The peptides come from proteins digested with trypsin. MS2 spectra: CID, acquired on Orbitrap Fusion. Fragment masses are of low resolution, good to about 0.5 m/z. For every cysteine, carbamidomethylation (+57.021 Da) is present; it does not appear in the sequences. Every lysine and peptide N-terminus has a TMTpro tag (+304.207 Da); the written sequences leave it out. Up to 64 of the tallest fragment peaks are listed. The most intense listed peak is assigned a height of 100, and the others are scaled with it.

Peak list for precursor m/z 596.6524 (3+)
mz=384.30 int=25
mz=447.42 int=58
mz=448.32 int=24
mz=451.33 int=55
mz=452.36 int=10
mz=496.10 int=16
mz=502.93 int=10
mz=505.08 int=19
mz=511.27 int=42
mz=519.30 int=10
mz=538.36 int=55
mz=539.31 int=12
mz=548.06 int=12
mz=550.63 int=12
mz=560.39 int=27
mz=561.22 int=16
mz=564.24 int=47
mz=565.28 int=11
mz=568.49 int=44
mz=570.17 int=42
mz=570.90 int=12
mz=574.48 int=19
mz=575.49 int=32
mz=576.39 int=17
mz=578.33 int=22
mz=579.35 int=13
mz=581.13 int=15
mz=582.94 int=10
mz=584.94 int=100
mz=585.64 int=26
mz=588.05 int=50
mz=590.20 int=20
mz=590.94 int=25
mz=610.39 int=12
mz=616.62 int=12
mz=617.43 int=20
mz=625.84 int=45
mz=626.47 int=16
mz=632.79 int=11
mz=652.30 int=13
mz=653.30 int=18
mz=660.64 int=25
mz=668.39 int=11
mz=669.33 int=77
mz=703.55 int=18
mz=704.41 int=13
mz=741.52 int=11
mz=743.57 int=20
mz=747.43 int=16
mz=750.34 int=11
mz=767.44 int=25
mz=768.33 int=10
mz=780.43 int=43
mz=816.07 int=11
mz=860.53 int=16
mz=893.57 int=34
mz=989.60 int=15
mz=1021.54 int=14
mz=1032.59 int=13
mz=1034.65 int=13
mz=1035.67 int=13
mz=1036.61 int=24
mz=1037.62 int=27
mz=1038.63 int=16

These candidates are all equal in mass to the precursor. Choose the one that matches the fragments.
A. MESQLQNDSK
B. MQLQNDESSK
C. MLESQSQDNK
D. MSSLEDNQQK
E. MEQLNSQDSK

Final answer: A, MESQLQNDSK.

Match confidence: very strong
Peak annotations: 447.42 -> b5(2+); 451.33 -> y1; 452.36 -> y1+i; 505.08 -> y6(2+); 511.27 -> b6(2+); 538.36 -> y2; 539.31 -> y2+i; 568.49 -> b7(2+); 590.94 -> precursor-H2O(3+); 625.84 -> b8(2+); 652.30 -> b3; 653.30 -> y3; 669.33 -> b9(2+); 767.44 -> y4; 768.33 -> y4+i; 780.43 -> b4; 893.57 -> b5; 1021.54 -> b6